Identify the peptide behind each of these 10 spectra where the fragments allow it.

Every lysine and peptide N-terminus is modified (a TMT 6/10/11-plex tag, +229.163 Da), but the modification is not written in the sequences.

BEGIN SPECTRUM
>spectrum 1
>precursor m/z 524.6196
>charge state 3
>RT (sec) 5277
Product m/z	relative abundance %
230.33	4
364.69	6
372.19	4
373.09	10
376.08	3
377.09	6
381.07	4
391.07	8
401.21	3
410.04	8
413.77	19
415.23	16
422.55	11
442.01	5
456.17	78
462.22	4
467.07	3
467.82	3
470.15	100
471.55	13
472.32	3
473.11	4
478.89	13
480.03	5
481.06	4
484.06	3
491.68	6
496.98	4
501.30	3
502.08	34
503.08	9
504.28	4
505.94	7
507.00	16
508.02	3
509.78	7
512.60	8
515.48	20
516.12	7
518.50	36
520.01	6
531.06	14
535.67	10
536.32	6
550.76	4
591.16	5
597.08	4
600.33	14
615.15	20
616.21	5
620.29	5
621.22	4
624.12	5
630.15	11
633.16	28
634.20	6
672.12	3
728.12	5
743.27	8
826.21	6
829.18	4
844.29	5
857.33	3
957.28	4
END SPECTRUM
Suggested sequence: unknown

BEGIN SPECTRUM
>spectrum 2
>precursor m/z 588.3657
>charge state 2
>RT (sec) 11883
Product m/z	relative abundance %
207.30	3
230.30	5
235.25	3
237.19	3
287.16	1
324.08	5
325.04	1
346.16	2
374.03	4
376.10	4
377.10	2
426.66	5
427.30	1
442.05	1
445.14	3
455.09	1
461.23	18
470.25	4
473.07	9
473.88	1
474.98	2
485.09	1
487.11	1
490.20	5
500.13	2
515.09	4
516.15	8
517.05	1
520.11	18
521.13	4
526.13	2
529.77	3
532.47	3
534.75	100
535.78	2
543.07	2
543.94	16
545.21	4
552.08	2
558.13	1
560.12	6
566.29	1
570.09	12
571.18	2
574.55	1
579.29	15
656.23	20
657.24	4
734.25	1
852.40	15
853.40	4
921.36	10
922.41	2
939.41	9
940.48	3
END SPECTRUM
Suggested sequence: LVTLPVSFA - 98%
Chemical formula: C54[13C]4H95N10[15N]O14
Intensity explained: 30%
Backbone bonds with an ion: 3 of 8
Termini: one end was not made by the enzyme
Residues the ladder does not order: L1-L4, P5-V6, F8-A9
Peaks accounted for: 324.08: y3 | 520.11: y5 | 521.13: y5 isotope | 579.29: parent-H2O++ | 656.23: b4 | 657.24: b4 isotope | 852.40: b6 | 853.40: b6 isotope | 921.36: b7-H2O | 922.41: b7-H2O isotope | 939.41: b7 | 940.48: b7 isotope

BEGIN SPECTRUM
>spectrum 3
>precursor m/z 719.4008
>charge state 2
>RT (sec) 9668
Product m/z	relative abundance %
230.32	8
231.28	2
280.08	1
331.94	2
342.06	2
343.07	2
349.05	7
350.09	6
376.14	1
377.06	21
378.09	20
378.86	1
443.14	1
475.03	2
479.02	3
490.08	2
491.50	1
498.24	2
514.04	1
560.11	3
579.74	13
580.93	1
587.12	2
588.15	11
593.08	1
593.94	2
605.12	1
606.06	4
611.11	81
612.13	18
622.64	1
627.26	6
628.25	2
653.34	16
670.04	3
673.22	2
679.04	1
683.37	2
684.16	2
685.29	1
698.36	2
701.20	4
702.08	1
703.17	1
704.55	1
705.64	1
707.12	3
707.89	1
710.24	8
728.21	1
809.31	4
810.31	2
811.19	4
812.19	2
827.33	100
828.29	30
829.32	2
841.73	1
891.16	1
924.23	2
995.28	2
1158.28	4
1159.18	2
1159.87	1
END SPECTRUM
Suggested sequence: NAVITVPAYFN - 99%
Chemical formula: C65[13C]4H105N14[15N]O18
Intensity explained: 56%
Backbone bonds with an ion: 2 of 10
Termini: one end was not made by the enzyme
Residues the ladder does not order: N1-I4, T5-V6, P7-N11
Peaks accounted for: 611.11: y5 | 612.13: y5 isotope | 627.26: b4 | 628.25: b4 isotope | 809.31: b6-H2O | 811.19: y7 | 812.19: y7 isotope | 827.33: b6 | 828.29: b6 isotope

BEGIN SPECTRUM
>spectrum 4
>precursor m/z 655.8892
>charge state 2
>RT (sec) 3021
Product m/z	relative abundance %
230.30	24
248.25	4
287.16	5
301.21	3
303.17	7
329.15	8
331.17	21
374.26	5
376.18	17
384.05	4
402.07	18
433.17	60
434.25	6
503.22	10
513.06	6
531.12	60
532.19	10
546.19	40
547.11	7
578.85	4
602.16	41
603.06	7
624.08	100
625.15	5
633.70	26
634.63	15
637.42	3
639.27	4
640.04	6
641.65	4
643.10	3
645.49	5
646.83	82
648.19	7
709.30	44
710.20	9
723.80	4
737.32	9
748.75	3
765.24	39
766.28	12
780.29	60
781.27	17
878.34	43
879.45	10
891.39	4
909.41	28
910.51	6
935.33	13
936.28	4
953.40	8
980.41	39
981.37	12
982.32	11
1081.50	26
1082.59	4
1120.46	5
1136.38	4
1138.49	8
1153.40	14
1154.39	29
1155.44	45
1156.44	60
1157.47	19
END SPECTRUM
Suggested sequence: TAEAYLGK - 99%
Chemical formula: C54[13C]8H101N11[15N]2O17
Intensity explained: 61%
Backbone bonds with an ion: 7 of 7
Termini: one end was not made by the enzyme
Residues the ladder does not order: none
Peaks accounted for: 303.17: a1 | 331.17: b1 | 374.26: a2 | 376.18: y1 | 384.05: b2-H2O | 402.07: b2 | 433.17: y2 | 434.25: y2 isotope | 503.22: a3 | 513.06: b3-H2O | 531.12: b3 | 532.19: b3 isotope | 546.19: y3 | 547.11: y3 isotope | 602.16: b4 | 603.06: b4 isotope | 646.83: parent-H2O++ | 709.30: y4 | 710.20: y4 isotope | 765.24: b5 | 766.28: b5 isotope | 780.29: y5 | 781.27: y5 isotope | 878.34: b6 | 879.45: b6 isotope | 891.39: y6-H2O | 909.41: y6 | 910.51: y6 isotope | 935.33: b7 | 936.28: b7 isotope | 980.41: y7 | 981.37: y7 isotope

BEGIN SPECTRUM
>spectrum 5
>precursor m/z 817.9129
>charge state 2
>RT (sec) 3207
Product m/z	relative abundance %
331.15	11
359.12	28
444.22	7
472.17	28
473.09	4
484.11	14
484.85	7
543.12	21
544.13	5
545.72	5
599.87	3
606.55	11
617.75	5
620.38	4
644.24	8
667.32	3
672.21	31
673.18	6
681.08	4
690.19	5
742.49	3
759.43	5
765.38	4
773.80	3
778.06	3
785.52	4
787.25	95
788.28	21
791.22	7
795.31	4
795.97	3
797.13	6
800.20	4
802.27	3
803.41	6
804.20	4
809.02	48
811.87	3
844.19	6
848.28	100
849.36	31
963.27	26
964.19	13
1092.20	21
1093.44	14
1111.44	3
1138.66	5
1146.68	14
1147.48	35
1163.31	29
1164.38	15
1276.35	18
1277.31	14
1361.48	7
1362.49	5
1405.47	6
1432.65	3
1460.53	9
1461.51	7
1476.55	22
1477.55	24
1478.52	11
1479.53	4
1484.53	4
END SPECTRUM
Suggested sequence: ELAEDGYSGVE[Dehydrated]VR - 65%; alternatively ELAEDGYS[Dehydrated]GVEVR - 20%
Peaks accounted for (top candidate): 331.15: a1 | 359.12: b1 | 444.22: a2 | 472.17: b2 | 473.09: b2 isotope | 484.11: y4 | 543.12: b3 | 544.13: b3 isotope | 644.24: a4 | 672.21: b4 | 673.18: b4 isotope | 787.25: b5 | 788.28: b5 isotope | 791.22: y7 | 809.02: parent-H2O++ | 844.19: b6 | 848.28: y8 | 849.36: y8 isotope | 963.27: y9 | 964.19: y9 isotope | 1092.20: y10 | 1163.31: y11 | 1164.38: y11 isotope | 1276.35: y12 | 1277.31: y12 isotope | 1361.48: b11 | 1362.49: b11 isotope | 1432.65: a12 | 1460.53: b12 | 1461.51: b12 isotope

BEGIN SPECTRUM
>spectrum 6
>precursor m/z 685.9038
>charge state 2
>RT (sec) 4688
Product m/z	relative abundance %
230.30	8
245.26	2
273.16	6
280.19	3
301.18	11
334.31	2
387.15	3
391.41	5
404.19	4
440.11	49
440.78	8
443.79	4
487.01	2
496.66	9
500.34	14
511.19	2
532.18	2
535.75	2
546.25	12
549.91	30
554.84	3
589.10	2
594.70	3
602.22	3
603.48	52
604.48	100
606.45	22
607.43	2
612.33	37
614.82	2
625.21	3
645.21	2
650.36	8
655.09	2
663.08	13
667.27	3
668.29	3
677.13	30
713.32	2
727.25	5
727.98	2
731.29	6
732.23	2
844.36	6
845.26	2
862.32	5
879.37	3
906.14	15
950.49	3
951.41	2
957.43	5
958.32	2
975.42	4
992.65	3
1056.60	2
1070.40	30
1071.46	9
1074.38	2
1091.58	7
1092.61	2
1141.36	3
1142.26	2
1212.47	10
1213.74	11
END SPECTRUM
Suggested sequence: APIRPDIVNF - 99%
Chemical formula: C61[13C]4H104N15[15N]O16
Intensity explained: 40%
Backbone bonds with an ion: 7 of 9
Termini: one end was not made by the enzyme
Residues the ladder does not order: P2-I3, P5-D6
Peaks accounted for: 273.16: a1 | 280.19: y2 | 301.18: b1 | 440.11: b6++ | 496.66: b7++ | 511.19: b3 | 546.25: b8++ | 603.48: b9++ | 650.36: b4-NH3 | 667.27: b4 | 677.13: parent-H2O++ | 862.32: b6-NH3 | 879.37: b6 | 975.42: b7-NH3 | 992.65: b7 | 1070.40: y9 | 1071.46: y9 isotope | 1091.58: b8 | 1092.61: b8 isotope

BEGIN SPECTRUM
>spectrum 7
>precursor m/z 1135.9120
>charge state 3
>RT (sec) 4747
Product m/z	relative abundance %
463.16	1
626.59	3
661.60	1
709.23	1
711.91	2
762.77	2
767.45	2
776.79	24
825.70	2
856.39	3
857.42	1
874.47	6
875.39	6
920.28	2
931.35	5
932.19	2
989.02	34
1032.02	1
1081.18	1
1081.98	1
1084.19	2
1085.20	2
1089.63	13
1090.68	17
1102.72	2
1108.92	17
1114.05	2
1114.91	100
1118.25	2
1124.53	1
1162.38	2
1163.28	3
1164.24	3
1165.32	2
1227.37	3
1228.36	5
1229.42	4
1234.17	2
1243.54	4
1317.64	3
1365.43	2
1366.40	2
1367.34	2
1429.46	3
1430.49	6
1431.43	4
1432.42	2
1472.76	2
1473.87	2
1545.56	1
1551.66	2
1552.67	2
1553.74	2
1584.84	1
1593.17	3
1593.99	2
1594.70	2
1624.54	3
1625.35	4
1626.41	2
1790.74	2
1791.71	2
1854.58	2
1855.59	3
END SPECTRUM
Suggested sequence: TELNYKNTEPVLDSDGSYFM[Oxidation]YSK isolated at M+1 - 98%
Chemical formula: C144[13C]12H237N30[15N]3O49S
Intensity explained: 36%
Backbone bonds with an ion: 5 of 22
Residues the ladder does not order: T1-T8, P10-V11, L12-D13, S14-D15, G16-K23
Peaks accounted for: 711.91: b8++ | 776.79: b9++ | 874.47: b11++ | 989.02: b13++ | 1089.63: b15++ | 1090.68: y17-H2O++ | 1108.92: b16-H2O++ | 1227.37: y8 | 1429.46: y10 | 1551.66: b9 | 1552.67: b9 isotope

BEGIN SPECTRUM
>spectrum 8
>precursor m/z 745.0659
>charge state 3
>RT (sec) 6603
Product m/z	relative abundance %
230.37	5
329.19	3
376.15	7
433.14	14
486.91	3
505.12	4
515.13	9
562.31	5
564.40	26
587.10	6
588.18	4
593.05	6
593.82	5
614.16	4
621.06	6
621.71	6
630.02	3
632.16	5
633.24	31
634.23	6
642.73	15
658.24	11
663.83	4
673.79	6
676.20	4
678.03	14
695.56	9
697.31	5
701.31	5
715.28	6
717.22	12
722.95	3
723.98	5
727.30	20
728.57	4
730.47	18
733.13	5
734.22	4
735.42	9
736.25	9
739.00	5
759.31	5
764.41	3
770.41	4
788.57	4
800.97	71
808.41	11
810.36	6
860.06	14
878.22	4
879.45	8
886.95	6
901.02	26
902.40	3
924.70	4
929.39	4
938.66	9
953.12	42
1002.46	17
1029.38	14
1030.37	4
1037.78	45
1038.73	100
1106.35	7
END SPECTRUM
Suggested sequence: unknown

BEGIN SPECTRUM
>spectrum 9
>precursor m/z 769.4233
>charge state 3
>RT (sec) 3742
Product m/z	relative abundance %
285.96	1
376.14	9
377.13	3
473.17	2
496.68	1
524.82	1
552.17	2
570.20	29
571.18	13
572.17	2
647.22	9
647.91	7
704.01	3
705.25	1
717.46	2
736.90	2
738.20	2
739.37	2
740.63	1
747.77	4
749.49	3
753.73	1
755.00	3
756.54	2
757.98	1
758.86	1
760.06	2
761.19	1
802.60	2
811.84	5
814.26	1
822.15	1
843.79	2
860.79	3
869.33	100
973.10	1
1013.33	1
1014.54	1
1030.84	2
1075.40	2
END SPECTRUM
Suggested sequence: SRPPVPEWDISQDPPK - 99%
Chemical formula: C99[13C]8H166N24[15N]2O30
Intensity explained: 67%
Backbone bonds with an ion: 4 of 15
Termini: one end was not made by the enzyme
Residues the ladder does not order: S1-D9, Q12-P15
Peaks accounted for: 376.14: y1 | 377.13: y1 isotope | 570.20: b3 or y3 | 647.22: b9++ | 704.01: b10++ | 747.77: b11++ | 869.33: y13++ or b13++

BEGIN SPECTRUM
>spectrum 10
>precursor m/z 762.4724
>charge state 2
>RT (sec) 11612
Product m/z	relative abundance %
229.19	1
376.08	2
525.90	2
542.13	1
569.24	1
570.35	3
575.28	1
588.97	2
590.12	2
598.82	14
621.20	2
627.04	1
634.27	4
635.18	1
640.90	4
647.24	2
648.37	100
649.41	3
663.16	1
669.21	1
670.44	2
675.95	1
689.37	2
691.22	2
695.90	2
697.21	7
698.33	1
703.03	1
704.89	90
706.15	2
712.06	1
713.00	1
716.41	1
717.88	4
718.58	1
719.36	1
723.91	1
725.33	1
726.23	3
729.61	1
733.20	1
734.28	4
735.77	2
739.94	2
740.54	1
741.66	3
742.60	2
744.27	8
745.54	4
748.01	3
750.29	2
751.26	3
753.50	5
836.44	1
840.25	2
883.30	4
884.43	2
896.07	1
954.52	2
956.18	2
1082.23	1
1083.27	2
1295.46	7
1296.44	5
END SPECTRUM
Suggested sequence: LLGGVTIAQGGVLP - 80%
Peaks accounted for: 598.82: b11++ | 883.30: b7 | 884.43: b7 isotope | 1295.46: b12 | 1296.44: b12 isotope

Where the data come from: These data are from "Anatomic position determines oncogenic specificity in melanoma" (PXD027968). Sample: Homo sapiens. The sample: strain: WM3918; material: melanoma cells; genotype: CRKL overexpression; extract: anti-V5 immunoprecipitation; multiplexed groups: V5-tagged CRKL bait (6 replicates) and untagged CRKL control (5 replicates). Digested with trypsin. Instrument used: Orbitrap Fusion Lumos. Fragmentation used: CID. Low-resolution MS/MS; allow 0.5 m/z on fragment masses.